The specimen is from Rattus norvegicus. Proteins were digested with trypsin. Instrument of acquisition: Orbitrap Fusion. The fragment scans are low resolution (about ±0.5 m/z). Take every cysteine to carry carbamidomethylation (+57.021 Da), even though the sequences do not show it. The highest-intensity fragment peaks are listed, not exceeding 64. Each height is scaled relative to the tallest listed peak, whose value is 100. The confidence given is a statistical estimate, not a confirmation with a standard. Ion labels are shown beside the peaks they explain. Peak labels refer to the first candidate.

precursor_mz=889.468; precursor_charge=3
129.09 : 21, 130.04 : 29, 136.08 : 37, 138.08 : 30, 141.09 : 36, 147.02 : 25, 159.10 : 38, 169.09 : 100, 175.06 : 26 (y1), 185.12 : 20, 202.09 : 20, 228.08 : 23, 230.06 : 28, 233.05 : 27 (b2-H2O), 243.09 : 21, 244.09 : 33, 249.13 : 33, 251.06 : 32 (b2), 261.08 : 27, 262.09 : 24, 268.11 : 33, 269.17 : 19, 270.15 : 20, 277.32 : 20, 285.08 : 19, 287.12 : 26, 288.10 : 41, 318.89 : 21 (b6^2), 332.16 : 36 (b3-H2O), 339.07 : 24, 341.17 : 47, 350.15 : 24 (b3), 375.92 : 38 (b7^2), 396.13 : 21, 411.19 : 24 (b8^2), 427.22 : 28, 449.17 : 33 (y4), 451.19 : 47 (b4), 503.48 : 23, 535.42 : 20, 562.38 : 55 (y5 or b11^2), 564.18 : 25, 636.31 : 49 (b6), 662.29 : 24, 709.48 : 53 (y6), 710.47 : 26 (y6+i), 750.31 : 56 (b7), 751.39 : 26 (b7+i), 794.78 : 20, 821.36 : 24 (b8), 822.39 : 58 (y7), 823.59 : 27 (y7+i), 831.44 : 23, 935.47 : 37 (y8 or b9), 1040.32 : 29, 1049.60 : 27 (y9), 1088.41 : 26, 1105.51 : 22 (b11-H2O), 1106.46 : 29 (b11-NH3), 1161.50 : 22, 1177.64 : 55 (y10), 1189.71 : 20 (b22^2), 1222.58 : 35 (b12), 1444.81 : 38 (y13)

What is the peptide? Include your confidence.
HLVTGQNANSTVPAVQNLLFLCGGR (high, 99%)